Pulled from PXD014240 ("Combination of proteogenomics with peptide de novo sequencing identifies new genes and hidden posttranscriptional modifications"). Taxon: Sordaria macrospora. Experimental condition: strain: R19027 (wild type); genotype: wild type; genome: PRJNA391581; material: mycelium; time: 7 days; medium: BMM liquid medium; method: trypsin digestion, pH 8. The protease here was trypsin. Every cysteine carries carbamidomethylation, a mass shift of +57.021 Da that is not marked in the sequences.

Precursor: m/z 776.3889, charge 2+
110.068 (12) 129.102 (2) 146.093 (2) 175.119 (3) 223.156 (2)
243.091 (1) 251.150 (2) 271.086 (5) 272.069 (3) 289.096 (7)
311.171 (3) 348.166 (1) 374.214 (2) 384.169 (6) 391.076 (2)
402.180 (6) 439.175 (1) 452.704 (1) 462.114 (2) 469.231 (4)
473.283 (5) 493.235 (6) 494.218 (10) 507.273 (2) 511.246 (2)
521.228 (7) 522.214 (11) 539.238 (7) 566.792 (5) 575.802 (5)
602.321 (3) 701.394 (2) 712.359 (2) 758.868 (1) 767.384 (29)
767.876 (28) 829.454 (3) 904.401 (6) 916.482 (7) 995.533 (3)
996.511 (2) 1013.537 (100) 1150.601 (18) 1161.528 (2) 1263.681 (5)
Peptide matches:
#1 QCIHPSQVEVAQR, probability 0.99
Modifications: only the fixed ones
Elemental formula: C64H106N22O21S
Backbone bonds with an ion: 11 of 12
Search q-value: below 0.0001
Source protein: HpcH/HpaI aldolase/citrate lyase domain-containing protein (SMACR_04284, A0A8S9A2R5)
Protein positions: 235-247
Species: Sordaria macrospora
Marked peaks: y1 (175.119) | internal-IH-CO (223.156) | internal-IH (251.150) | b2-H2O (271.086) | b2-NH3 (272.069) | b2 (289.096) | y3 (374.214) | b3-H2O (384.169) | b3 (402.180) | y4 (473.283) | y9^2 (507.273) | a4 (511.246) | b4-H2O (521.228) | b4-NH3 (522.214) | b4 (539.238) | y10-H2O^2 (566.792) | y10^2 (575.802) | y5 (602.321) | y6 (701.394) | y12^2 (712.359) | prec-H2O^2 (767.384) | prec-NH3^2 (767.876) | y7 (829.454) | y8 (916.482) | y9-H2O (995.533) | y9-NH3 (996.511) | y9 (1013.537) | y10 (1150.601) | b10-NH3 (1161.528) | y11 (1263.681)